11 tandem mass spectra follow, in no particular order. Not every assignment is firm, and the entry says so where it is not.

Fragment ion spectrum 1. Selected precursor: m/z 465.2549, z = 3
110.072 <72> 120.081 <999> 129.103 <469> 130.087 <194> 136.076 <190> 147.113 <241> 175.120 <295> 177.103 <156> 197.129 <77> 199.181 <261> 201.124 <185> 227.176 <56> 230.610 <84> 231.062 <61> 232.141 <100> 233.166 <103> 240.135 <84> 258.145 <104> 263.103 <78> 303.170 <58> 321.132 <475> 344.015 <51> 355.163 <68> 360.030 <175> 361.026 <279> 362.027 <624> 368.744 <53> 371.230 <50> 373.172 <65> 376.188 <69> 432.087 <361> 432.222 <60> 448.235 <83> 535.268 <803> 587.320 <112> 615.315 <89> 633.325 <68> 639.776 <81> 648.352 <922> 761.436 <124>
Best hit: EKDFIILSC[Propionamide]VR [75%]; alternatively other [25%]
Fragment matches: 120.08 (immonium F) | 175.12 (y1) | 199.18 (internal-II-CO) | 201.12 (internal-LS) | 227.18 (internal-II) | 240.14 (b2-H2O) | 258.15 (b2) | 263.10 (internal-DF) | 355.16 (b3-H2O) | 373.17 (b3) | 376.19 (internal-DFI) | 448.24 (y3) | 535.27 (y4) | 615.32 (b5-H2O) | 633.33 (b5) | 648.35 (y5) | 761.44 (y6)

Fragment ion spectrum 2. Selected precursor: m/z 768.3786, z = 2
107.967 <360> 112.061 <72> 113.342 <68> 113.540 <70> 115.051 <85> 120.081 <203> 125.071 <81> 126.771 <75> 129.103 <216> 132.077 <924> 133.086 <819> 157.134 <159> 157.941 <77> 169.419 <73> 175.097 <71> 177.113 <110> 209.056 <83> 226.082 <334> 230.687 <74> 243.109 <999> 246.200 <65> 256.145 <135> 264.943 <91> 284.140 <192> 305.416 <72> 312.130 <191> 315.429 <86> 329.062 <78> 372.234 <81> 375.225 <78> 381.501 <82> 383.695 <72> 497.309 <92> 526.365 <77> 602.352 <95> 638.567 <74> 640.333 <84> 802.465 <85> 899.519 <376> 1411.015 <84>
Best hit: NQSFC[Carbamidomethyl]PTVNLDKL [90%]
Matched intensity: 34%; Cleavages seen: 5 of 12; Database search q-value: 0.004; Protein match: Large ribosomal subunit protein uL15 (Rpl27a, P14115); Specificity: one end was not made by the enzyme
Fragment matches: 120.08 (immonium F) | 226.08 (b2-NH3) | 243.11 (b2) | 312.13 (b3-H2O) | 375.23 (y3) | 602.35 (y5) | 640.33 (internal-PTVNLD) | 802.47 (y7) | 899.52 (y8)

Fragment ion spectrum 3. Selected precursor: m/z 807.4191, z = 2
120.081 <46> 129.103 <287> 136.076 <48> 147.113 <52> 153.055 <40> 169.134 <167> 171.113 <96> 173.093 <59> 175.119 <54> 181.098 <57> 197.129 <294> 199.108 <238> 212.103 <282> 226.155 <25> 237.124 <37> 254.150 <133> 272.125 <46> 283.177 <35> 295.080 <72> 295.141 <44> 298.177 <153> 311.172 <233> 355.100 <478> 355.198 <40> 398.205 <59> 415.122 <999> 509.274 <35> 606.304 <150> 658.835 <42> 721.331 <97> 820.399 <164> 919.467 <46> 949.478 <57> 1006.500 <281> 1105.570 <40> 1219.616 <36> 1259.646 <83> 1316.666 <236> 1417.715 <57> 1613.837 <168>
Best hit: no reliable match

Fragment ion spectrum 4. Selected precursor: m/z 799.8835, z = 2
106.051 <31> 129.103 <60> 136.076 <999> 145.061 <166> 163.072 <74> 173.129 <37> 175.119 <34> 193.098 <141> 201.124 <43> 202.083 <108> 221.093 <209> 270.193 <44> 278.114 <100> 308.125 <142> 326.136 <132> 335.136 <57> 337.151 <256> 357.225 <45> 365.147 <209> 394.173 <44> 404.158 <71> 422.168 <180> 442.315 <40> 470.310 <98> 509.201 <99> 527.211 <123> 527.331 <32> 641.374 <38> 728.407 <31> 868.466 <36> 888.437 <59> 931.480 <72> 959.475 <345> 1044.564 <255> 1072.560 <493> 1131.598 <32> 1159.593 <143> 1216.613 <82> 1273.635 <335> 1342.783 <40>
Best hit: RISIGGGSC[Carbamidomethyl]AISGGYGS [99%]
Matched intensity: 90%; Cleavages seen: 14 of 16; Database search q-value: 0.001; Specificity: one end was not made by the enzyme
Fragment matches: 106.05 (y1) | 136.08 (immonium Y) | 145.06 (y2-H2O) | 163.07 (y2) | 173.13 (internal-IS-CO) | 193.10 (internal-GY-CO) | 201.12 (internal-IS) | 202.08 (internal-GGS) | 221.09 (internal-GY) | 270.19 (b2) | 278.11 (internal-GGY) | 308.13 (y3-H2O) | 326.14 (y3) | 335.14 (internal-GGYG) | 357.23 (b3) | 365.15 (y4-H2O) | 422.17 (y5-H2O) | 442.32 (a4) | 470.31 (b4) | 509.20 (y6-H2O) | 527.21 (y6) | 527.33 (b5) | 641.37 (b7) | 728.41 (b8) | 888.44 (b9) | 931.48 (a10) | 959.48 (b10) | 1044.56 (a11) | 1072.56 (b11) | 1131.60 (a12) | 1159.59 (b12) | 1216.61 (b13) | 1273.64 (b14)

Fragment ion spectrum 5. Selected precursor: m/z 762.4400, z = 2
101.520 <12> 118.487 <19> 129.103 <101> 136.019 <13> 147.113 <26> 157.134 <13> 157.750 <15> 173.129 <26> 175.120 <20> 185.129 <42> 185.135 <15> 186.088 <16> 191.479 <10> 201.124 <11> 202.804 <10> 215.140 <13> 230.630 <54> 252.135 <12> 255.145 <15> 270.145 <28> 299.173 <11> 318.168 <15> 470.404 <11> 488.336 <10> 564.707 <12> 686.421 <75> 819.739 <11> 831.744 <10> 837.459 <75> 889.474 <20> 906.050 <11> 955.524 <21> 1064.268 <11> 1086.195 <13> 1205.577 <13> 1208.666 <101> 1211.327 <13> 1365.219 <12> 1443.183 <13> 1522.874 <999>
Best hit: GQLLRPGDLSTLPR picked at isotope +1 [80%]; alternatively other [20%]
Fragment matches: 175.12 (y1) | 186.09 (b2) | 255.15 (y2-NH3) | 299.17 (b3) | 686.42 (y6) | 837.46 (b8) | 955.52 (y9) | 1522.87 (parent)

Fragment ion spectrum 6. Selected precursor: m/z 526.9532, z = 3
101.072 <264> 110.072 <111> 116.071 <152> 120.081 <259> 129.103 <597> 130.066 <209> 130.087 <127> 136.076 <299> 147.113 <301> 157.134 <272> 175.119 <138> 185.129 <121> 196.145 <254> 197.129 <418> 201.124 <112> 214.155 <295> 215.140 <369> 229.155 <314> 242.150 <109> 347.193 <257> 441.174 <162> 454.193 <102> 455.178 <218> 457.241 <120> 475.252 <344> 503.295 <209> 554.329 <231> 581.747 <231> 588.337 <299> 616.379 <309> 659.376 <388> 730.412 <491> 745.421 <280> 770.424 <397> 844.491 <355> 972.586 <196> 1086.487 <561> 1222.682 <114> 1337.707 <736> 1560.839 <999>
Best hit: QLDDLKVELSQLR plus a sodium ion in place of a proton (+21.982 Da), site not determined [90%]
Protein match: Large ribosomal subunit protein uL29 (Rpl35, Q6ZWV7)
Fragment matches: 101.07 (a1) | 175.12 (y1) | 214.16 (a2) | 242.15 (b2) | 503.30 (y4) | 616.38 (y5) | 745.42 (y6) | 844.49 (y7) | 972.59 (y8) | 1222.68 (y10) | 1337.71 (y11)

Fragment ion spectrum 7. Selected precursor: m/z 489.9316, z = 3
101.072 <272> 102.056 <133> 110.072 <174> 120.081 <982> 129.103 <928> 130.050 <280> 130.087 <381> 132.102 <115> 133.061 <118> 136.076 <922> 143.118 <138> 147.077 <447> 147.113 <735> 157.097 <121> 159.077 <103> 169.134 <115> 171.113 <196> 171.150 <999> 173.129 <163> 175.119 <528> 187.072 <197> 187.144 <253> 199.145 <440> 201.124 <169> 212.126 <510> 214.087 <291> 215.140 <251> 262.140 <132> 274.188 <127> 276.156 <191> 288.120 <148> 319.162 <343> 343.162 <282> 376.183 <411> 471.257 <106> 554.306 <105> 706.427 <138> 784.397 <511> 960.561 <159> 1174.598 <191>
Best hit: VVVGETVTEEHLR [75%]; alternatively other [25%]
Fragment matches: 102.06 (immonium E) | 110.07 (immonium H) | 171.15 (a2) | 175.12 (y1) | 199.15 (b2) | 288.12 (internal-GET) | 554.31 (y4) | 784.40 (y6)

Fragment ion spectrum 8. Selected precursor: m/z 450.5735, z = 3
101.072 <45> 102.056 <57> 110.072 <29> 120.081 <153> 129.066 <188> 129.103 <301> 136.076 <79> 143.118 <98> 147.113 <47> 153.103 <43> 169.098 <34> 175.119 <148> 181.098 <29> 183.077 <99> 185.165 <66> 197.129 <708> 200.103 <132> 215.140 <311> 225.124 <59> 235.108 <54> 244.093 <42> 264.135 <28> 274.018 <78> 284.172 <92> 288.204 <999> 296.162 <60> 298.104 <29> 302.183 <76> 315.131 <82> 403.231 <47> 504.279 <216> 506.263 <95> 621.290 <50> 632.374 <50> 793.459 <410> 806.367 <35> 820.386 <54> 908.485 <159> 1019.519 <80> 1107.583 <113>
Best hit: not identified

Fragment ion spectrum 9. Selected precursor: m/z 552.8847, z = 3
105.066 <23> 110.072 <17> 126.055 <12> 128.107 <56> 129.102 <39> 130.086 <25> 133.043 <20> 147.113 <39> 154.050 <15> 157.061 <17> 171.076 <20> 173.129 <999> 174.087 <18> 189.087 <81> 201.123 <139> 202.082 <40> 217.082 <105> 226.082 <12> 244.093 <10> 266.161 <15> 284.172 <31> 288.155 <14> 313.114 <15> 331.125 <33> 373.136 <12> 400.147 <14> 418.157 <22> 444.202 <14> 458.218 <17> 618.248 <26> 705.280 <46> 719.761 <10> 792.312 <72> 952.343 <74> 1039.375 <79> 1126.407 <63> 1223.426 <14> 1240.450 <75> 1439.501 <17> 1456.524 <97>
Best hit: SISENSSC[Carbamidomethyl]SSC[Carbamidomethyl]C[Propionamide]HK [90%]
Matched intensity: 92%; Cleavages seen: 12 of 13; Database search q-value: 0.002; Protein match: Proline-rich protein 11 (Prr11, Q8BHE0)
Fragment matches: 110.07 (immonium H) | 129.10 (y1-H2O) | 130.09 (y1-NH3) | 133.04 (immonium C(cam)) | 147.11 (y1) | 173.13 (a2) | 174.09 (internal-NS-CO) | 189.09 (internal-SE-CO) | 201.12 (b2) | 202.08 (internal-NS) | 217.08 (internal-SE) | 226.08 (internal-EN-H2O) | 244.09 (internal-EN) | 266.16 (y2-H2O) | 284.17 (y2) | 288.16 (b3) | 313.11 (internal-SEN-H2O) | 331.13 (internal-SEN) | 418.16 (internal-SENS) | 458.22 (y3) | 618.25 (y4) | 705.28 (y5) | 719.76 (y12-H2O^2) | 792.31 (y6) | 952.34 (y7) | 1039.38 (y8) | 1126.41 (y9) | 1223.43 (y10-NH3) | 1240.45 (y10) | 1439.50 (y12-NH3) | 1456.52 (y12)

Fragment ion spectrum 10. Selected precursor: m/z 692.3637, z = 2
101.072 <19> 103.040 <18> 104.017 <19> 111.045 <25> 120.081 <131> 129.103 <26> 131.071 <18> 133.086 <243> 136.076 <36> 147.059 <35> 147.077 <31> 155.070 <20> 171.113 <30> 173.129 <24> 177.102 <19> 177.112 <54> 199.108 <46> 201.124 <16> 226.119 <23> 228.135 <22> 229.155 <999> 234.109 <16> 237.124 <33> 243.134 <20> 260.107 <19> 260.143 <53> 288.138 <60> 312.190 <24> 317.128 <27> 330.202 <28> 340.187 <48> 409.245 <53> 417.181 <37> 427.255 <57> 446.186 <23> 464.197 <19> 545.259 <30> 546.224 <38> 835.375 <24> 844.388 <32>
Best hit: C[Propionamide]LEEVQALPTPL [70%]; alternatively other [30%]
Fragment matches: 101.07 (immonium Q) | 147.06 (a1) | 171.11 (internal-PT-CO) | 199.11 (internal-PT) | 228.14 (internal-VQ) | 229.16 (y2) | 243.13 (internal-LE) | 260.14 (a2) | 288.14 (b2) | 312.19 (y3-H2O) | 330.20 (y3) | 409.25 (y4-H2O) | 417.18 (b3) | 427.26 (y4) | 546.22 (b4) | 844.39 (b7)

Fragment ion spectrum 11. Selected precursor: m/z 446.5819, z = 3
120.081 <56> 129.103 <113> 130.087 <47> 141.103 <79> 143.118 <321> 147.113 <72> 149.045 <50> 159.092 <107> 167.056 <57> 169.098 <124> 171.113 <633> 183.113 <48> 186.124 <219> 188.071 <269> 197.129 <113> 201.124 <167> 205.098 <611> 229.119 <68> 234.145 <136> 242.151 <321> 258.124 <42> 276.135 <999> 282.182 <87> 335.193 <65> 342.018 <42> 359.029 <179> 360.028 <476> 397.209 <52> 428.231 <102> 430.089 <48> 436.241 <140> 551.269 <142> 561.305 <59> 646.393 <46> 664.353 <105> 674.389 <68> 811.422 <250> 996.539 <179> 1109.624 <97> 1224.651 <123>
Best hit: IDLK[Carbamidomethyl]FIDTTSK [90%]
Matched intensity: 43%; Cleavages seen: 10 of 10; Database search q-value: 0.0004; Protein match: Large ribosomal subunit protein uL3 (Rpl3, P27659)
Fragment matches: 120.08 (immonium F) | 129.10 (y1-H2O) | 130.09 (y1-NH3) | 147.11 (y1) | 201.12 (a2) | 229.12 (b2) | 234.15 (y2) | 276.14 (y5^2) | 335.19 (y3) | 397.21 (y7-H2O^2) | 436.24 (y4) | 551.27 (y5) | 561.31 (internal-DLK[Carbamidomethyl]F) | 646.39 (a5) | 664.35 (y6) | 674.39 (b5) | 811.42 (y7) | 996.54 (y8) | 1109.62 (y9) | 1224.65 (y10)

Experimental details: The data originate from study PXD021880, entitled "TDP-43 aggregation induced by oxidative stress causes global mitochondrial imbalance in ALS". The sample analysed here came from Mus musculus. The digest was prepared with trypsin. The instrument used was Q Exactive HF. Peaks come from MaxQuant's processed lists, in which most multiply charged fragments are given as 1+.